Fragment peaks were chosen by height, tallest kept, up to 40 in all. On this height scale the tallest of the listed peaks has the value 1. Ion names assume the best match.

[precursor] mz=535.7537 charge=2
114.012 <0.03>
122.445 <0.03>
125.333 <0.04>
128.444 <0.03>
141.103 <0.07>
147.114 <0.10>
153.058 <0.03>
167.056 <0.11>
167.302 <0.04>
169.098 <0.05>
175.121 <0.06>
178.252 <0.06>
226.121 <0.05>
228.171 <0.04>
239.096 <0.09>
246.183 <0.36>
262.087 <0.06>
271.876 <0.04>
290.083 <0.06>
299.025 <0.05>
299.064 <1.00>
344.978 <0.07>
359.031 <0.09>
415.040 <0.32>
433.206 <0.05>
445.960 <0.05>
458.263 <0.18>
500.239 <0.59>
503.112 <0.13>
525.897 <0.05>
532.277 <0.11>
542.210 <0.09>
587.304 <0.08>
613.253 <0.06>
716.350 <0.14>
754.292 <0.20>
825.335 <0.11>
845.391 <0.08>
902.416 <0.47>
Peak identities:
ion	m/z
y9(2+)	500.24
y8	902.42
y2	246.18
y4	458.26
y6	716.35
b8	825.34
y1	147.11
PGEEE internal	542.21
y7	845.39
y5	587.30
a2	141.10
b6	613.25
b3	226.12
b2	169.10
y2-18	228.17
Ranked matches:
#1 APGEEEPDVK [0.99]
Modifications: none; Monoisotopic mass: 1069.4928 Da; Matched intensity: 47%; Protein's organism: Caenorhabditis elegans; Observed mass: 1069.493 Da; Order not shown by the fragments: P7-D8

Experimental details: Source species: Caenorhabditis elegans. The study asks how two protective Pseudomonas isolates from the natural C. elegans microbiota change the host proteome. Wild-type worms were raised on peptone-free medium plates with lawns of P. lurida MYb11, P. fluorescens MYb115 or the control E. coli OP50, and were harvested as young adults, with four biological replicates per diet. Experimental condition: material: whole body; genotype: wild type; treatment: Pseudomonas lurida MYb11; time: 12 h post L4 (young adult); medium: peptone-free medium plates. Proteolysis: trypsin. Fragment spectra were generated by HCD and measured on Orbitrap Fusion Lumos.